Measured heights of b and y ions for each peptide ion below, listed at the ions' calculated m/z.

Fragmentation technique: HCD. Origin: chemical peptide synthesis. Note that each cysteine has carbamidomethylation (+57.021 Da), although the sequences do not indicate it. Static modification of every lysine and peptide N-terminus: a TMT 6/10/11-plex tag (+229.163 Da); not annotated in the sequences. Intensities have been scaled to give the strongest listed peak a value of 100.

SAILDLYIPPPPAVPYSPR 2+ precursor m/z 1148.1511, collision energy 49
175.119 11 y1
272.172 9 y2
317.202 74 b1
359.204 3 y3
388.239 98 b2
501.323 50 b3
589.322 1 y11(2+)
614.407 18 b4
619.320 12 y5
718.388 2 y6
729.434 100 b5
789.425 2 y7
842.518 10 b6
886.478 3 y8
983.531 5 y9
1005.582 3 b7
1080.584 3 y10
1177.636 4 y11

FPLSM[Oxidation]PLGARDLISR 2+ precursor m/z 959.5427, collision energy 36
175.119 25 y1
262.151 6 y2
375.235 3 y3
377.239 100 b1
474.291 7 b2
488.319 57 y4
549.325 5 y10(2+)
587.375 12 b3
603.346 16 y5
674.407 19 b4
715.887 1 b11(2+)
759.447 2 y6
771.427 5 y14(2+)
821.443 3 b5
828.971 2 b13(2+)
830.484 2 y7
872.487 3 b14(2+)
887.506 4 y8
1097.643 13 y10
1430.766 3 b11
1541.847 4 y14
1543.850 2 b12

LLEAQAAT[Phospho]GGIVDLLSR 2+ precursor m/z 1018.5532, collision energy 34
175.119 21 y1
262.151 15 y2
343.254 76 b1
375.235 9 y3
456.338 50 b2
488.319 100 y4
585.381 66 b3
603.346 14 y5
656.418 39 b4
702.414 11 y6
784.477 57 b5
855.514 48 b6
872.520 5 y8
926.551 27 b7
929.541 83 y9
1221.608 8 b10

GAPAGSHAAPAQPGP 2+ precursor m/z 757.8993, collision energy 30
116.071 6 y1
173.092 15 y2
270.145 77 y3
358.229 5 b2
398.203 5 y4
404.219 10 b7(2+)
439.738 25 b8(2+)
475.256 73 b9(2+)
523.783 7 b10(2+)
526.319 1 b4
559.301 26 b11(2+)
566.293 22 y6
583.340 2 b5
623.331 100 b12(2+)
637.330 5 y7
670.372 5 b6
671.857 4 b13(2+)
700.368 15 b14(2+)
807.431 11 b7
878.468 20 b8
949.505 52 b9
1046.558 1 b10
1117.595 7 b11
1157.570 1 y13
1245.654 28 b12

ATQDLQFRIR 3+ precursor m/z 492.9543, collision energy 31
175.119 14 y1
402.255 4 b2
416.761 100 y6(2+)
530.314 4 b3
595.330 11 b8(2+)
645.341 57 b4
651.872 7 b9(2+)
758.425 4 b5